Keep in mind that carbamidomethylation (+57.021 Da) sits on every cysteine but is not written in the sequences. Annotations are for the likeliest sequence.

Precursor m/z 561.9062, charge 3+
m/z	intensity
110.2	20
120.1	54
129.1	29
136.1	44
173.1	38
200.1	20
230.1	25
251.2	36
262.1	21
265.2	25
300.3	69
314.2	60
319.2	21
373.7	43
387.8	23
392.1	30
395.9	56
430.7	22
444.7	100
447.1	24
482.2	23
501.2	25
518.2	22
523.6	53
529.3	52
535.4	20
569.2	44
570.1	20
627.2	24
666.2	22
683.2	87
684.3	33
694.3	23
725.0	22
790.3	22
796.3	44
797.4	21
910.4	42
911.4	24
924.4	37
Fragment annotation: 262.1: y2 +SR; 319.2: y3 +G; 482.2: y4 +Y; 569.2: y5 +S; 683.2: y6 +N; 796.3: y7 +I; 910.4: y8 +N; 627.2: b5; 314.2: b5++; 387.8: b6++ +F; 444.7: b7++ +N; 501.2: b8++ +I; 666.2: y6-NH3; 725.0: y13-H3PO4++; 392.1: b4-H3PO4; 265.2: b5-H3PO4++; 790.3: b7-H3PO4; 447.1: y8-NH3++ or y8-H2O++; 120.1: imm(F); 136.1: imm(Y); 570.1: y5 isotope; 684.3: y6 isotope; 797.4: y7 isotope; 911.4: y8 isotope
Suggested sequence: HGS[Phospho]QHFNINSYGSR
Estimated probability: 0.99
Mods: phosphorylation on S3 | Molecular formula: C68H99N24O25P | Theoretical neutral mass: 1682.6951 Da | Precursor mass error: +1.0 ppm | Explained intensity: 60% | Measured neutral mass: 1682.697 Da | Order taken from the database: H1-H5, S13-R14

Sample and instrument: The biological source of the sample is Plasmodium berghei anka. Sample conditions: strain: ANKA. Low-resolution MS/MS; allow 0.5 m/z on fragment masses.